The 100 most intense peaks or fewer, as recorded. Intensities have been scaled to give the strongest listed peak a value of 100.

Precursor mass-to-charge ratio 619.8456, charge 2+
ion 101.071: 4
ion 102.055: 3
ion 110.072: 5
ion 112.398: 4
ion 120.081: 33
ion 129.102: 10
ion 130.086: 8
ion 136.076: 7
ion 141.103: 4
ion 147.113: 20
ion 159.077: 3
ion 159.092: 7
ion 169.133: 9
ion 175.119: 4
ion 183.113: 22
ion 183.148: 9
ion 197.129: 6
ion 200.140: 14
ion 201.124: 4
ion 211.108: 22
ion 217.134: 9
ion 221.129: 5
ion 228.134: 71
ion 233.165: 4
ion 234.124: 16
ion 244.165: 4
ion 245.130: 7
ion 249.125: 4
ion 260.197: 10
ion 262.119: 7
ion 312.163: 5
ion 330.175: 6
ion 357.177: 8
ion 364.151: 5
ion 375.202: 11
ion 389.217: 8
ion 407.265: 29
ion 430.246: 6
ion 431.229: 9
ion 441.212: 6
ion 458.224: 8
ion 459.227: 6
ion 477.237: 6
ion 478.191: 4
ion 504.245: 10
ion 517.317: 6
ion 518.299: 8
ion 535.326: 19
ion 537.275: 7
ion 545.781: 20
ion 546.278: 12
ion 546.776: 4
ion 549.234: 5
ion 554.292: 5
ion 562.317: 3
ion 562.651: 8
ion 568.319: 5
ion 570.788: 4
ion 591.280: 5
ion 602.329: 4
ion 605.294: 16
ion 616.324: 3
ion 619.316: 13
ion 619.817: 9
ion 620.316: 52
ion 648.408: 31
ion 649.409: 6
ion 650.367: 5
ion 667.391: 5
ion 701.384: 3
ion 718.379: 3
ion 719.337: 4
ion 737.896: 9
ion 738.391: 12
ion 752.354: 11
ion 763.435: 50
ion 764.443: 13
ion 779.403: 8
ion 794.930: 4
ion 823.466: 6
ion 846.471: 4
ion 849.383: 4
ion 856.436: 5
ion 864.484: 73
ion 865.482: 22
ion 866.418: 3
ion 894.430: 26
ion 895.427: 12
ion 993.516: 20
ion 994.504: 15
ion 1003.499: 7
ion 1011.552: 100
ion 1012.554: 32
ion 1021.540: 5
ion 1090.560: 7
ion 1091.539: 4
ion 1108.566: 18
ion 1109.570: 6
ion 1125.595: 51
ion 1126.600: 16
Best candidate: INFTDIQFIK
Conf.: 0.99
Precursor error: +4.8 ppm
Cleavages seen: 9 of 9
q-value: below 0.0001
Source protein: Two component transcriptional regulator, LytTR family (Celly_2691, F0RAE5)
Location: 161-170
Neutral mass: 1237.677 Da
Order taken from the database: none
Peak annotations: 147.113 y1 | 260.197 y2 | 407.265 y3 | 535.326 y4 | 648.408 y5 | 763.435 y6 | 864.484 y7 | 1011.552 y8 | 1125.595 y9 | 228.134 b2 | 375.202 b3 | 591.280 b5 | 129.102 y1-H2O | 130.086 y1-NH3 | 517.317 y4-H2O | 518.299 y4-NH3 | 846.471 y7-H2O | 1108.566 y9-NH3 | 554.292 y9-H2O 2+ | 211.108 b2-NH3 | 200.140 a2 | 221.129 int. FT-CO | 234.124 int. NF-CO | 249.125 int. FT | 262.119 int. NF | 357.177 int. DIQ | 364.151 int. FTD | 389.217 int. IQF | 458.224 int. TDIQ | 477.237 int. FTDI | 478.191 int. NFTD | 504.245 int. DIQF | 101.071 immonium Q | 120.081 immonium F | 649.409 y5 iso1 | 764.443 y6 iso1 | 865.482 y7 iso1 | 1012.554 y8 iso1 | 1109.570 y9-NH3 iso1 | 1126.600 y9 iso1

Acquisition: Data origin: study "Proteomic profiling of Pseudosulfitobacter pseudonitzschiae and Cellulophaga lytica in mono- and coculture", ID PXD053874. The study covers Cellulophaga lytica and Pseudosulfitobacter pseudonitzschiae. The sample: material: cells from agar colonies; medium: RMAR agar (1.2% agar). Proteolysis: trypsin. Mass spectrometer: Orbitrap Exploris 480. Fragmentation method: HCD.